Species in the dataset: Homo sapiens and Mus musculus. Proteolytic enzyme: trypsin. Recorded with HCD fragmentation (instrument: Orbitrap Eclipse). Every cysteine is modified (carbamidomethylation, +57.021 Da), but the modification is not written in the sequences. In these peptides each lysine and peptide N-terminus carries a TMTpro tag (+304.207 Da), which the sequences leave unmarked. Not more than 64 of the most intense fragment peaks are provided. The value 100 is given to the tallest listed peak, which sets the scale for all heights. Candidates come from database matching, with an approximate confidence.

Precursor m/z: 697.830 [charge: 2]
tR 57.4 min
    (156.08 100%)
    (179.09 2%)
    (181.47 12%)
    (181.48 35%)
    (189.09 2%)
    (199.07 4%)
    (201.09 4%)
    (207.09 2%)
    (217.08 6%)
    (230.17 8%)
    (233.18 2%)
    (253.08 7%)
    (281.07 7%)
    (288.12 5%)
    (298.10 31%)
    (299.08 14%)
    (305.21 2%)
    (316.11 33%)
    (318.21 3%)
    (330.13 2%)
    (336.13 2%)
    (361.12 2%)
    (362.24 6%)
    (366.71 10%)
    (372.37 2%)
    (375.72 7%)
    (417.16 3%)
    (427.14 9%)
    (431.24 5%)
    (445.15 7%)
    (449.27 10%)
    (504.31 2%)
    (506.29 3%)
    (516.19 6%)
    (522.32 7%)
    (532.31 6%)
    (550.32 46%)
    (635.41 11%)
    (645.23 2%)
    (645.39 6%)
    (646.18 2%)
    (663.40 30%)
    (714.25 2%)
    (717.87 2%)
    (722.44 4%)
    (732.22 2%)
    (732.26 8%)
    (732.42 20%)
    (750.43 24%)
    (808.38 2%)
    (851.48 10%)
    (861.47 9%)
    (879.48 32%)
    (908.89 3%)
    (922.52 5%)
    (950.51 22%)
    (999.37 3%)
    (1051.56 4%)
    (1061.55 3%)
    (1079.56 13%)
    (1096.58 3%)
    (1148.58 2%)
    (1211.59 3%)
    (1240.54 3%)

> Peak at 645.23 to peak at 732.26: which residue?
Between the peaks lies a gap of 87.03, matching serine (S), for which the residue mass is 87.03.

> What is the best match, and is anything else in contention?
GSTISEAECH, 0.99

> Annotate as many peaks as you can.
156.08 y1
189.09 internal-ST
199.07 internal-SE-H2O
201.09 internal-EA
217.08 internal-SE
288.12 internal-SEA
298.10 y2-H2O
305.21 cleaved tag
316.11 y2
330.13 internal-EAE
361.12 internal-AEC
362.24 b1
417.16 internal-SEAE
427.14 y3-H2O
445.15 y3
449.27 b2
516.19 y4
522.32 a3
532.31 b3-H2O
550.32 b3
635.41 a4
645.23 y5
645.39 b4-H2O
663.40 b4
714.25 y6-H2O
722.44 a5
732.26 y6
732.42 b5-H2O
750.43 b5
851.48 a6
861.47 b6-H2O
879.48 b6
922.52 a7
950.51 b7
1051.56 a8
1061.55 b8-H2O
1079.56 b8

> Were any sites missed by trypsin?
The peptide contains none.

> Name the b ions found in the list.
b1, b2, b3, b4, b5, b6, b7 and b8.